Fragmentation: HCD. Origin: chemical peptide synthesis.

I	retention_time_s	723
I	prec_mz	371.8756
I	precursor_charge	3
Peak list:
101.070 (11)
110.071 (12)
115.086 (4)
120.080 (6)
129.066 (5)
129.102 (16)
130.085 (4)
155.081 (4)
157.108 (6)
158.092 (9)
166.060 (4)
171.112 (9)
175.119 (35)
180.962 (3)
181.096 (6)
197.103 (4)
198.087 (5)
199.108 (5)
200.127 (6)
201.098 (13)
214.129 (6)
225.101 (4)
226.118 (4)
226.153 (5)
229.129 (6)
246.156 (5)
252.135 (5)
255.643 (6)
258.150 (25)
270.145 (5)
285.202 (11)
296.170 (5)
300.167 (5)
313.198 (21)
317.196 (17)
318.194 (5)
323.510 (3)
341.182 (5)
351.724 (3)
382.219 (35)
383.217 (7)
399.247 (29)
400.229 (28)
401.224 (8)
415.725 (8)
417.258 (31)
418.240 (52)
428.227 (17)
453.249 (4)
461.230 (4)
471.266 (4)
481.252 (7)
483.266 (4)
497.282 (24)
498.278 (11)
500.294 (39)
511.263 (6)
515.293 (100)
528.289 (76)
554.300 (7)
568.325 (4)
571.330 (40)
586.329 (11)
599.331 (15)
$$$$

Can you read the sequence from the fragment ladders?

Given a precursor m/z of 371.8756 and a charge of 3+, the neutral mass equals 1112.605 Da.

The y series is read from the C-terminus and starts from water plus a proton (19.018):
y1 175.119: +156.101 = R
y2 246.156: +71.037 = A
y3 317.196: +71.040 = A
y4 418.240: +101.044 = T
y5 515.293: +97.053 = P
y6 586.329: +71.036 = A
From: last y ion; to: whole peptide (MH+); difference: 527.28 = a gap, left open

For the b series, read from the N-terminus and start from a proton (1.007):
b2 214.129: +213.122 = tentatively G + R, or N + V, order unknown
b3 313.198: +99.069 = V
b4 400.229: +87.031 = S
b5 528.289: +128.060 = Q
b6 599.331: +71.042 = A

Partial sequence: {213.122}VSQAPTAAR.

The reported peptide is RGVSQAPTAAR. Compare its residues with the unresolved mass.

The gap of 213.122 is RG, calculated 213.123.
Total: 1112.605 Da calculated, 1112.605 Da from the precursor.

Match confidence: 99%
Fragment annotation: y1 = 175.12; y2 = 246.16; y3 = 317.20; y4 = 418.24; y5 = 515.29; y5(2+) = 258.15; y6 = 586.33; b2 = 214.13; b3 = 313.20; b4 = 400.23; b5 = 528.29; b6 = 599.33; b6(2+) = 300.17; y1-18 = 157.11; y1-17 = 158.09; y2-17 = 229.13; y5-18 = 497.28; y6-18 = 568.33; b2-17 = 197.10; b3-17 = 296.17; b4-18 = 382.22; b5-17 = 511.26; b5-18(2+) = 255.64; a3 = 285.20; a5 = 500.29; a6 = 571.33; int PT-28 = 171.11; int PT-18 = 181.10; int PT = 199.11; int APT-18 = 252.14; int APT = 270.15; int APTA = 341.18; immonium Q = 101.07